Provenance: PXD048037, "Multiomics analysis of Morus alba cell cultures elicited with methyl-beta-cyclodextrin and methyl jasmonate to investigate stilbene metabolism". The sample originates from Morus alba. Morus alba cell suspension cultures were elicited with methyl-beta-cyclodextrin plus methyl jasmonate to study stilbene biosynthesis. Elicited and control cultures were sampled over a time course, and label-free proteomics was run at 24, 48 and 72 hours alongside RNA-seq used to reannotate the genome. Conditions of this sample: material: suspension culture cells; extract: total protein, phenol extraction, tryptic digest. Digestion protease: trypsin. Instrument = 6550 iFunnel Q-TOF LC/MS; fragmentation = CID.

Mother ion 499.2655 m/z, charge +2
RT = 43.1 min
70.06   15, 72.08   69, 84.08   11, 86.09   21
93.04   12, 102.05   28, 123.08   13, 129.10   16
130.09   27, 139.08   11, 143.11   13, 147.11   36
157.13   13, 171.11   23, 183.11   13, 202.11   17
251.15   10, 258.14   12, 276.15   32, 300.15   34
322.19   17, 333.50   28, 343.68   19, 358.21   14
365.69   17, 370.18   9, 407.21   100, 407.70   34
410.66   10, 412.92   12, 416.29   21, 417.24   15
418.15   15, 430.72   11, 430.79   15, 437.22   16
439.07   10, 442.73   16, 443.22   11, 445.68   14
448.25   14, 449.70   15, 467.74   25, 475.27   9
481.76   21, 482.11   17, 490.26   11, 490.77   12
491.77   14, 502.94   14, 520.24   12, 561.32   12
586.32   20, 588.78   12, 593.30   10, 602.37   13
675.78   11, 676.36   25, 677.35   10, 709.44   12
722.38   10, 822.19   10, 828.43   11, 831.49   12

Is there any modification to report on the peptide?
Nope.

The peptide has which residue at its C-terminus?
Residue: lysine (K).

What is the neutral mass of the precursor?
The calculation (m/z − 1.00728) × 2 returns 996.516 Da.

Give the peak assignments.
| m/z | ion |
|---|---|
| 276.15 | y2 |
| 448.25 | y4 |
| 561.32 | y5 |
| 676.36 | y6 |
| 407.21 | y7^2 |
| 442.73 | y8^2 |
| 322.19 | b3 |
| 437.22 | b4 |
| 722.38 | b7 |
| 258.14 | y2-H2O |
| 157.13 | a2 |
| 490.26 | precursor-H2O^2 |
| 84.08 | imm(K-NH3) |
| 86.09 | imm(L/I) |

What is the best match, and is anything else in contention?
LAHDIATEK
Assignment confidence: probable, 90%